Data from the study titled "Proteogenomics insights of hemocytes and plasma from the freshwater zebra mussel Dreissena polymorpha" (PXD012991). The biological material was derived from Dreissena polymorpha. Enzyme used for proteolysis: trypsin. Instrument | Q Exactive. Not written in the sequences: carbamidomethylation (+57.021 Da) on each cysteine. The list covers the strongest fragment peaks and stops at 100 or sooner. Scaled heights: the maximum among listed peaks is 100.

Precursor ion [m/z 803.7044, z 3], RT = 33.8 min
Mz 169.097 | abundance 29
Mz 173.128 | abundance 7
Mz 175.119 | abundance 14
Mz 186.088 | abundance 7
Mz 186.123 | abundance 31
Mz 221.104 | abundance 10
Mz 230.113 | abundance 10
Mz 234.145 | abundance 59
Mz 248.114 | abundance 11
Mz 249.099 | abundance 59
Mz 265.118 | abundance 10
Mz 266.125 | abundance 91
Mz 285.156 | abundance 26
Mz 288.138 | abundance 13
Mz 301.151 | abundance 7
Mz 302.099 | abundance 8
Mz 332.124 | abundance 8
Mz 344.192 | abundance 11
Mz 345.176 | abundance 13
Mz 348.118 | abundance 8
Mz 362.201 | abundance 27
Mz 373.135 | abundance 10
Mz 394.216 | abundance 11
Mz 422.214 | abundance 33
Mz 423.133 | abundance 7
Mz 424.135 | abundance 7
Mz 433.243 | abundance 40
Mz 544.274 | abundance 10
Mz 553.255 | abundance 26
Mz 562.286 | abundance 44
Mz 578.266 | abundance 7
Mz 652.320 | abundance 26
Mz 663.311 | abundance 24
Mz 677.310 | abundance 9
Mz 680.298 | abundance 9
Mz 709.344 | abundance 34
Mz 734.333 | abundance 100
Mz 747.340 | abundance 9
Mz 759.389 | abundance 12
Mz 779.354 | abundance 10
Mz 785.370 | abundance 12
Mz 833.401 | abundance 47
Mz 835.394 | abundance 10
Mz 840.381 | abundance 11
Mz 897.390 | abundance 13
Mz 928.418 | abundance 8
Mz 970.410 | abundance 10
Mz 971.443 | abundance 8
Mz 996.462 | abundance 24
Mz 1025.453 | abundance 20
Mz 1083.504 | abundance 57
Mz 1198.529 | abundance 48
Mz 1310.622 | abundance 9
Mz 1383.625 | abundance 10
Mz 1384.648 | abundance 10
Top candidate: HQGVMVGMGLKDCYVGDEAQSK 0.99
Intensity explained: 64%; Cleavages seen: 14 of 21; Protein match: Actin (DPMN_090914, A0A9D4L0N4); Position in protein: 41-62; Order taken from the database: H1-Q2, G3-V4, G9-C13, S21-K22
Peaks accounted for: {"186.09": "int. QG", "234.15": "y2", "248.11": "b2-H2O", "249.10": "b2-NH3", "266.13": "b2", "285.16": "int. QGV", "288.14": "int. GVM", "302.10": "int. GDE", "344.19": "y3-H2O", "345.18": "y3-NH3", "362.20": "y3", "373.14": "int. GDEA", "422.21": "b4", "433.24": "y4", "544.27": "y5-H2O", "553.26": "b5", "562.29": "y5", "652.32": "b6", "677.31": "y6", "709.34": "b7", "734.33": "y7", "785.37": "y14(2+)", "833.40": "y8", "840.38": "b8", "996.46": "y9"}